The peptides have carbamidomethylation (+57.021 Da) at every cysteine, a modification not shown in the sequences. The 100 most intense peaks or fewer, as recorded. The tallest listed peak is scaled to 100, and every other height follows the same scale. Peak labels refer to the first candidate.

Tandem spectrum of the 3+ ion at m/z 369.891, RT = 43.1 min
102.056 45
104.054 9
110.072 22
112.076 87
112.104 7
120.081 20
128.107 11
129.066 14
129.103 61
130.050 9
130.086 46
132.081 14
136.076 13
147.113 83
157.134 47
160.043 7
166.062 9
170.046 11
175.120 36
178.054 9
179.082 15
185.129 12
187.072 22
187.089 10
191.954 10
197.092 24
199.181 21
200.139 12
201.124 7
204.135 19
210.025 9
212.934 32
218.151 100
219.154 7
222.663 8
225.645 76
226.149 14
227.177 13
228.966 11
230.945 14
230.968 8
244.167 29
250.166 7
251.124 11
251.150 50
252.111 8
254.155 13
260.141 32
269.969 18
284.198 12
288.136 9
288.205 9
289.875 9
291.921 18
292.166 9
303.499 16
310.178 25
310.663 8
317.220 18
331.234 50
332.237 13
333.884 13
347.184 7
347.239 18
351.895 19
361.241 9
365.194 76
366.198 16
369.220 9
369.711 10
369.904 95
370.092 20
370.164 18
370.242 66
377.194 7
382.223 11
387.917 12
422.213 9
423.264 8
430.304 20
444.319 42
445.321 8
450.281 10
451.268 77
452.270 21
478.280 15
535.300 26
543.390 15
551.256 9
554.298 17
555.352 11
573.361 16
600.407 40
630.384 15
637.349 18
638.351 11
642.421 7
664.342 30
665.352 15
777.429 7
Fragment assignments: E immonium (102.056); H immonium (110.072); y1-H2O (129.103); y1-NH3 (130.086); y1 (147.113); y2-H2O (200.139); y2-NH3 (201.124); y2 (218.151); y2 isotope (219.154); y4++ (222.663); b2 (251.150); y3 (331.234); y3 isotope (332.237); b3-H2O (347.184); b3 (365.194); b3 isotope (366.198); internal HNIG (422.213); y4 (444.319); y4 isotope (445.321); a4 (450.281); b4 (478.280); b5 (535.300); y5-H2O (555.352); y5 (573.361); y6 (630.384); b6 (664.342); b7 (777.429)
Interpretation: IHNIGELIAK
Confidence: secure, 99%
Theoretical neutral mass: 1106.6448 Da
Share of listed intensity explained: 36%
Bond coverage: 8 of 9
From protein: Pyruvate kinase (pyk, A0ABT6TFE9)
Residues: 468-477
Neutral mass: 1106.651 Da

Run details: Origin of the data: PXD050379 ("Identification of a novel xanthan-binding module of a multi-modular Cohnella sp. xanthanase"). Origin (species): Cohnella sp. Experimental condition: strain: 56 VKM B-36720; genome: JAZDQE000000000; material: culture supernatant (secretome); extract: in-gel tryptic digest. The digestion used trypsin. Setup: Q Exactive HF, HCD.